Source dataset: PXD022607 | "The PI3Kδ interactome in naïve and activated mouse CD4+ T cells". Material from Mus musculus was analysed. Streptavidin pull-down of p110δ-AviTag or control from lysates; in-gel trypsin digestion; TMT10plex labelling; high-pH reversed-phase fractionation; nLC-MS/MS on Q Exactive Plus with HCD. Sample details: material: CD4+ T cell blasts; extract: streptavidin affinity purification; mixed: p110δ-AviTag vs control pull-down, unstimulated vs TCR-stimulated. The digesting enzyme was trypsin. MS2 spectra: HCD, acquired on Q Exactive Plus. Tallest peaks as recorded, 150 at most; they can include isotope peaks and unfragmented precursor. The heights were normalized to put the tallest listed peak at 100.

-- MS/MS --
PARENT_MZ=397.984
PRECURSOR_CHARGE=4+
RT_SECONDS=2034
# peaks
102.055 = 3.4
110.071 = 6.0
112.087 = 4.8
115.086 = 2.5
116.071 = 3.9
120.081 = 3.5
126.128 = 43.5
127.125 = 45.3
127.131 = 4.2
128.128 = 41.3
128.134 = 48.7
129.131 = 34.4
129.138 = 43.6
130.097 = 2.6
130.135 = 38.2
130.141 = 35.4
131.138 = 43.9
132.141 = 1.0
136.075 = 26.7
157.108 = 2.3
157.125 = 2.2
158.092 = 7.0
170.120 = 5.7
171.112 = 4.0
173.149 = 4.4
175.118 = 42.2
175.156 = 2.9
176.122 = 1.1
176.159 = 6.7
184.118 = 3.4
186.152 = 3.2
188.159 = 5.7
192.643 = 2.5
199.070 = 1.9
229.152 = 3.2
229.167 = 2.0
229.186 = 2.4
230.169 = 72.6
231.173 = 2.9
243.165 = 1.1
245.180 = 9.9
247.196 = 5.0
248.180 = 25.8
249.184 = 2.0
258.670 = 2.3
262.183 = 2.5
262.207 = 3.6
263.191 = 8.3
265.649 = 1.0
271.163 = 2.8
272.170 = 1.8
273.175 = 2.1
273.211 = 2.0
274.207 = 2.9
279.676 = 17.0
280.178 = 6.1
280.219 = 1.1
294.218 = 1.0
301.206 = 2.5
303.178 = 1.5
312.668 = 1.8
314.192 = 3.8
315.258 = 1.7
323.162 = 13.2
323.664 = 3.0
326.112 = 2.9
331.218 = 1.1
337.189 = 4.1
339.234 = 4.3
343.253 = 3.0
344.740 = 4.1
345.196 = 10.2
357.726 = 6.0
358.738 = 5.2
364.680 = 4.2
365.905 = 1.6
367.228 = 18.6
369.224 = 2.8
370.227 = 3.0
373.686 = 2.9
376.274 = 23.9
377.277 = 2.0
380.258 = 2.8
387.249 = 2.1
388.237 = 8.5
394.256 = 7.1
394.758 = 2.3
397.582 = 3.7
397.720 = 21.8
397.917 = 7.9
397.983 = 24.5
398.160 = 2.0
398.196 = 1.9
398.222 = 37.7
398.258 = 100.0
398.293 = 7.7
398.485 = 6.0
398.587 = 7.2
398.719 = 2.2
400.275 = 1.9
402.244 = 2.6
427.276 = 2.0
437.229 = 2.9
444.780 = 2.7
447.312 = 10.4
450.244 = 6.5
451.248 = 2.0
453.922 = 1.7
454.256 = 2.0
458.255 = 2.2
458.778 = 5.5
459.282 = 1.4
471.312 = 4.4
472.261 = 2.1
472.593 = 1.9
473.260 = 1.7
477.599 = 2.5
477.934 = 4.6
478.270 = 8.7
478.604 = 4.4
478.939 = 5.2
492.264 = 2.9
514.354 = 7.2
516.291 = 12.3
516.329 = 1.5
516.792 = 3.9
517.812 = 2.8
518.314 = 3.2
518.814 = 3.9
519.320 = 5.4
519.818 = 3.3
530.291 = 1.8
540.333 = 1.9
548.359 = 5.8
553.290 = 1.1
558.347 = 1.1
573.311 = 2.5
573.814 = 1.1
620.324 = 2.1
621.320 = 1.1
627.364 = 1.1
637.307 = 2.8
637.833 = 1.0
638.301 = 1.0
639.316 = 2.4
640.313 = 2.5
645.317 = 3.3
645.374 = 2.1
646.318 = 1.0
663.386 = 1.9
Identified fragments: 230.169 is tag ion; 128.134 is reporter; 127.125 is reporter; 131.138 is reporter; 129.138 is reporter; 126.128 is reporter; 175.118 is y1; 128.128 is reporter; 130.135 is reporter; 130.141 is reporter; 129.131 is reporter; 397.983 is precursor++++; 279.676 is y4++; 516.291 is b5++; 394.256 is b3++; 158.092 is y1-NH3; 280.178 is y4++ isotope; 458.778 is b4++; 358.738 is b2++; 112.087 is imm R-NH3; 127.131 is reporter; 337.189 is y5++; 516.792 is b5++ isotope; 314.192 is y2-NH3; 102.055 is imm E; 231.173 is tag ion isotope; 437.229 is y7++; 271.163 is y4-NH3++; 573.311 is b6++; 157.108 is y1-H2O; 394.758 is b3++ isotope; 427.276 is y3-NH3; 540.333 is y4-H2O; 459.282 is b4++ isotope; 176.122 is y1 isotope; 331.218 is y2; 558.347 is y4; 573.814 is b6++ isotope; 294.218 is b1++; 132.141 is reporter isotope
Rank 1: [TMT6plex]-K[TMT6plex]EAEDNLRR (0.99)
Modifications: a TMT 6/10/11-plex tag on the N-terminus and a TMT 6/10/11-plex tag on K1
Calculated monoisotopic mass: 1587.9098 Da
Intensity explained: 50%
Observed mass: 1587.907 Da